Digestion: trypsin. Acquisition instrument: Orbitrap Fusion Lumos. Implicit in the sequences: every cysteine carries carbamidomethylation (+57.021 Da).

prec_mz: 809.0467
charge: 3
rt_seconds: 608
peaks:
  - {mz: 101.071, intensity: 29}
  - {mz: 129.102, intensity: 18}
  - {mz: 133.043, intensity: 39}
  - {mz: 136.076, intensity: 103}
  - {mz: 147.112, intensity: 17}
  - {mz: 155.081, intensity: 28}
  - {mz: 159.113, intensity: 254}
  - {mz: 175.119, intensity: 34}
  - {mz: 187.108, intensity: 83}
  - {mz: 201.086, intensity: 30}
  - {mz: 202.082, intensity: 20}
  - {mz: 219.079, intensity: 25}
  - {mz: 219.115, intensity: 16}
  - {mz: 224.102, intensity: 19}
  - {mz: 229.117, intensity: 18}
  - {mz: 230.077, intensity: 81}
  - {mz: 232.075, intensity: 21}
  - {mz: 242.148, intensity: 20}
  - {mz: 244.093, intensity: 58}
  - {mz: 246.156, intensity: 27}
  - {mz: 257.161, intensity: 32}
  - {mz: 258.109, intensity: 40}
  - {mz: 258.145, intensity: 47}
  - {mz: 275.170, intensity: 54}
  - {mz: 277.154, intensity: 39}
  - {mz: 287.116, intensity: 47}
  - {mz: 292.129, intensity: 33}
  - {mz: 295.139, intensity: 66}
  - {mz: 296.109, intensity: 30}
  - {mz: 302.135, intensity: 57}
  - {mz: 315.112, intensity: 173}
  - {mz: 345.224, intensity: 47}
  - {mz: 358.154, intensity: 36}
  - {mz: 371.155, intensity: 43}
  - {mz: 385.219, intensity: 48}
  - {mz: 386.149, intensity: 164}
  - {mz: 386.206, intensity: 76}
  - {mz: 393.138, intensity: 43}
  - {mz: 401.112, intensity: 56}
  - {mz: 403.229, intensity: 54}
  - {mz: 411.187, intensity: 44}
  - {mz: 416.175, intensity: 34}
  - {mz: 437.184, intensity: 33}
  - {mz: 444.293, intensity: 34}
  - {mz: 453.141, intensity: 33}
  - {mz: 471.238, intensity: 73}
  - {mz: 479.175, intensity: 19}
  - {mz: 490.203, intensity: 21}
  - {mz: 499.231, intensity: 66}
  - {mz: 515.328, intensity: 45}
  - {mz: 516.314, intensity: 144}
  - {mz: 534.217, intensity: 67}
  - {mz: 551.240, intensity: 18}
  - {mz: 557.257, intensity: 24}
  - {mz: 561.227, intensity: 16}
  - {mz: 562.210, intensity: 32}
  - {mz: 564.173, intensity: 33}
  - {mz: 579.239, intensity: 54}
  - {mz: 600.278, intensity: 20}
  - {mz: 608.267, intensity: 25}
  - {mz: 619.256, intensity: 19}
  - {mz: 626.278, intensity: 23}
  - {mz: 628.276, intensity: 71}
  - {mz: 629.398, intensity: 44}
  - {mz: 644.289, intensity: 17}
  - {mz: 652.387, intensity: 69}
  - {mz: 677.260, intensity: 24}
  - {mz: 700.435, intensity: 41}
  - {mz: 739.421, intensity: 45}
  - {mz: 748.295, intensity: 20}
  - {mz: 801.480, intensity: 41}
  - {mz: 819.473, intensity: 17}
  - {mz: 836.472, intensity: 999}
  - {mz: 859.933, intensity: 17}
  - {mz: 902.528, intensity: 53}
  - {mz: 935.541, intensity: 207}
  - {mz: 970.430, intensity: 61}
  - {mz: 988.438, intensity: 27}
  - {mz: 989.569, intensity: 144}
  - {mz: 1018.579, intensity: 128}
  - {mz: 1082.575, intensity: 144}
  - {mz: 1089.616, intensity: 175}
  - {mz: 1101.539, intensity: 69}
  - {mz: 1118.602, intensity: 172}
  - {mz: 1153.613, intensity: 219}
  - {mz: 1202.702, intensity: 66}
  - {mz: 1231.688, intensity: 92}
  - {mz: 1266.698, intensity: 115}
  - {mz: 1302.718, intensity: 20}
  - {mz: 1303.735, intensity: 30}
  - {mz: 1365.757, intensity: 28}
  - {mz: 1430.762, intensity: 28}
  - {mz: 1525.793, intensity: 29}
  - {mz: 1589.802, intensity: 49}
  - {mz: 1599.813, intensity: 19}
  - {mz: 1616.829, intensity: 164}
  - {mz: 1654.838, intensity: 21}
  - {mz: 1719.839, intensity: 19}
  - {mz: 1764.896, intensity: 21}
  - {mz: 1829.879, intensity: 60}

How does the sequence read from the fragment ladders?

Neutral mass 2424.118 Da (precursor m/z 809.0467, 3+).

The y-ion series, read from the C-terminus, with a start of 19.018 (water plus a proton):
y1 175.119: +156.101 = R
y2 246.156: +71.037 = A
y3 345.224: +99.068 = V
y4 444.293: +99.069 = V
y5 515.328: +71.035 = A
y6 652.387: +137.059 = H
y7 739.421: +87.034 = S
y8 836.472: +97.051 = P
y9 935.541: +99.069 = V
y10 1082.575: +147.034 = M(+15.99)
y11 1153.613: +71.038 = A
y12 1266.698: +113.085 = L/I
y14 1589.802: +323.104 = a gap (could be C(+57.02) + Y, in either order)
Delta (MH+ - last y): 835.32 = residues not identified by this step

b fragments, read from the N-terminus, starting with one proton (1.007):
b2 187.108: +186.101 = a gap (could be S + V, in either order)
b3 302.135: +115.027 = D
b4 416.175: +114.040 = N
b5 579.239: +163.064 = Y

The complement of y 1589.802 lies 257.09 from b 579.239: a gap (could be C(+57.02) + P, or E + Q, in either order)

So far the sequence reads <186.101>DNY<257.09><323.104>LAM(+15.99)VPSHAVVAR, with masses in place of the unread parts. I and L are not distinguished.

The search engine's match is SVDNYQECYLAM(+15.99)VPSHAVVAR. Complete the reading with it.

186.101: SV, 186.100 by calculation
257.09: QE, 257.101 by calculation
323.104: C(+57.02)Y, 323.094 by calculation
Total: 2424.120 Da calculated, 2424.118 Da from the precursor.

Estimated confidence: very high, 99%
Labelled peaks: 101.071 = Imm-Q, 133.043 = Imm-C(cam), 136.076 = Imm-Y, 159.113 = a2, 175.119 = y1, 187.108 = b2, 202.082 = DN-28 internal, 219.079 = AM(+15.99) internal, 230.077 = DN internal, 246.156 = y2, 258.109 = QE internal, 277.154 = YL internal, 292.129 = YQ internal, 302.135 = b3, 345.224 = y3, 393.138 = DNY internal, 416.175 = b4, 437.184 = CYL internal, 444.293 = y4, 453.141 = ECY internal, 515.328 = y5, 561.227 = b5-18, 562.210 = b5-17, 579.239 = b5, 652.387 = y6, 739.421 = y7, 836.472 = y8, 935.541 = y9, 1018.579 = y10-64, 1082.575 = y10, 1089.616 = y11-64, 1153.613 = y11, 1202.702 = y12-64, 1266.698 = y12, 1365.757 = y13-64, 1525.793 = y14-64, 1589.802 = y14, 1654.838 = y15-64, 1829.879 = y16-17